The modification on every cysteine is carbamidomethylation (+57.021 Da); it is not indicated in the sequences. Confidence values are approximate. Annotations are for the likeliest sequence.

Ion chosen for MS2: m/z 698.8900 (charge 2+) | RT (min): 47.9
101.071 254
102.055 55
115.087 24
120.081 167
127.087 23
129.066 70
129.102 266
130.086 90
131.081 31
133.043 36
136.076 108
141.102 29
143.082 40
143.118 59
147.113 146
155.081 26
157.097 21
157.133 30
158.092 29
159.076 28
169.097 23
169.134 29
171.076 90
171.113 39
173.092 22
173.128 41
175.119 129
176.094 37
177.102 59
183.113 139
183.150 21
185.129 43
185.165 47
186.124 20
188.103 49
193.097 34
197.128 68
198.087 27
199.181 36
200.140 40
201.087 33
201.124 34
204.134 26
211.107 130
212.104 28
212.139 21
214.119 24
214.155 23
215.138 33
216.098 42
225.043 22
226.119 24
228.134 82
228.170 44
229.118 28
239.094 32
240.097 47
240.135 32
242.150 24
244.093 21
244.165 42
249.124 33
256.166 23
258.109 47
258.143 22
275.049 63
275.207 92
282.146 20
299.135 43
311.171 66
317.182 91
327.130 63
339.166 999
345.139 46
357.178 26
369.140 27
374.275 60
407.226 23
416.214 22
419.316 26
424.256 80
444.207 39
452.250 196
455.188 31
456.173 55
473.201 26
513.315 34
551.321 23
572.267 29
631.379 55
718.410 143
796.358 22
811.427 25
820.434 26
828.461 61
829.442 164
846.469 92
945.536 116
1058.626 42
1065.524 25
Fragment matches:
mz,ion
101.071,Q immonium
102.055,E immonium
129.066,internal GA
129.102,y(1)-H2O+
130.086,y(1)-NH3+
147.113,y(1)+
173.092,internal AE-CO
183.113,a(2)+
188.103,internal QS-CO
193.097,b(2)-H2O+
198.087,internal QS-H2O
200.140,internal VQ-CO
201.087,internal AE
201.124,internal EV-CO
211.107,b(2)+
214.155,internal QL-CO
216.098,internal QS
228.134,internal VQ
228.170,internal VK
229.118,internal EV
240.097,internal GAE-H2O
242.150,internal QL
258.109,internal GAE
275.207,y(2)+
311.171,a(3)+
339.166,b(3)+
345.139,internal SGAE
357.178,internal GAEV
374.275,y(3)+
424.256,a(4)+
452.250,b(4)+
551.321,b(5)+
631.379,y(6)+
718.410,y(7)+
828.461,y(8)-H2O+
829.442,y(8)-NH3+
846.469,y(8)+
945.536,y(9)+
1058.626,y(10)+
Possible sequences:
- (-17.03)-QVQLVQSGAEVKK, 99%
Molecular formula: C61H105N17O20 | Theoretical neutral mass: 1395.7722 Da | Precursor error: -4.8 ppm | Bonds covered: 9 of 12

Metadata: The sample analysed here came from Homo sapiens. The study builds a deep protein sequence database for metastatic melanoma lymph node metastases in search of biomarkers. This dataset holds four patient metastases analysed with an offline strong cation exchange (SCX) step before LC-MS/MS, with each salt-step fraction injected in technical replicate. A sister dataset analysed ten metastases without fractionation. Fragmented using HCD.